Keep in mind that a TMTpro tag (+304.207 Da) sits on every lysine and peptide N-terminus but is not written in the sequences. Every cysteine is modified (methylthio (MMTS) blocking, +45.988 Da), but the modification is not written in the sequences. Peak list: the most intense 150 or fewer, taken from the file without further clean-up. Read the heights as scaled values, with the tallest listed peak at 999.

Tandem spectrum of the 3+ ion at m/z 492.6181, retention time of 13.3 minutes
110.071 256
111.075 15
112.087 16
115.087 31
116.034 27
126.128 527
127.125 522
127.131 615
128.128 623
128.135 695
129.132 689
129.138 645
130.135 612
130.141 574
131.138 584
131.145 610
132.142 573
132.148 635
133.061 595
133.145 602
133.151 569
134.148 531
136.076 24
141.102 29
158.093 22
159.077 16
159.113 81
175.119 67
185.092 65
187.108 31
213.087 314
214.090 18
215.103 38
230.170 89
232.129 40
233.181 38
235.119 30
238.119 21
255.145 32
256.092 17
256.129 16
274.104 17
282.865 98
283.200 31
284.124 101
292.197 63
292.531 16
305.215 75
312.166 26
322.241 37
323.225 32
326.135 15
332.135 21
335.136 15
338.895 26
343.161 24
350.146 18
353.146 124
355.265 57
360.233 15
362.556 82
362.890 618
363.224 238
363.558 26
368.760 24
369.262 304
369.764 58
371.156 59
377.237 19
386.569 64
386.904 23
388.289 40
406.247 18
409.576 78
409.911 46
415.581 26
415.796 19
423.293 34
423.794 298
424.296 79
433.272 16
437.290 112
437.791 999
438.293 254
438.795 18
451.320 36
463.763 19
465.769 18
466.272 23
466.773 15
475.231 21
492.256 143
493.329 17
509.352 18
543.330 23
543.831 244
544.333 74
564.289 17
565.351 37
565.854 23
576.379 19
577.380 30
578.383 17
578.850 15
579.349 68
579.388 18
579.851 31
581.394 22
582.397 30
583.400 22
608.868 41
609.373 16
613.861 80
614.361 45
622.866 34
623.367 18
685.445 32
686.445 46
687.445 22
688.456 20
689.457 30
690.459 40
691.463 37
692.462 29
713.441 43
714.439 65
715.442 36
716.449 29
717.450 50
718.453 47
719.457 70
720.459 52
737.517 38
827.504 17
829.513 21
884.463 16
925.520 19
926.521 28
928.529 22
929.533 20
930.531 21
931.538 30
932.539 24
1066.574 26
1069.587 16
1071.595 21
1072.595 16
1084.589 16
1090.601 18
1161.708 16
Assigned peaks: 232.129 (y2), 737.517 (b1), 369.262 (b1^2), 437.791 (b2^2), 543.831 (b4^2), 579.349 (b5^2), 622.866 (b6^2), 116.034 (y1-NH3), 215.103 (y2-NH3), 613.861 (b6-H2O^2), 256.092 (internal-DAS-H2O), 274.104 (internal-DAS), 284.124 (internal-PDA), 350.146 (internal-HPD), 371.156 (internal-PDAS), 110.071 (imm H), 305.215 (intact tag), 126.128 (reporter ion), 127.125 (reporter ion), 127.131 (reporter ion), 128.128 (reporter ion), 128.135 (reporter ion), 129.132 (reporter ion), 129.138 (reporter ion), 130.135 (reporter ion), 130.141 (reporter ion), 131.138 (reporter ion), 131.145 (reporter ion), 132.142 (reporter ion), 132.148 (reporter ion), 133.145 (reporter ion), 133.151 (reporter ion), 134.148 (reporter ion), 111.075 (imm H 13C), 369.764 (b1^2 13C), 438.293 (b2^2 13C), 438.795 (b2^2 13C2), 544.333 (b4^2 13C), 579.851 (b5^2 13C), 614.361 (b6-H2O^2 13C), 623.367 (b6^2 13C)
Sequences that fit: {"KHPDASVN": "strong"}
Matched intensity: 69%
Backbone bonds with an ion: 5 of 7
Observed mass: 1474.832 Da
Order not fixed by the main ion series: P3-D4, V7-N8

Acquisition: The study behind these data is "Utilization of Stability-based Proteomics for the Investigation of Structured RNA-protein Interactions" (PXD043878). Sample: Homo sapiens. Experimental condition: strain: LNCaP; material: nuclear lysate. The peptides result from digestion with trypsin. Spectra from Orbitrap Exploris 480, fragmentation method HCD.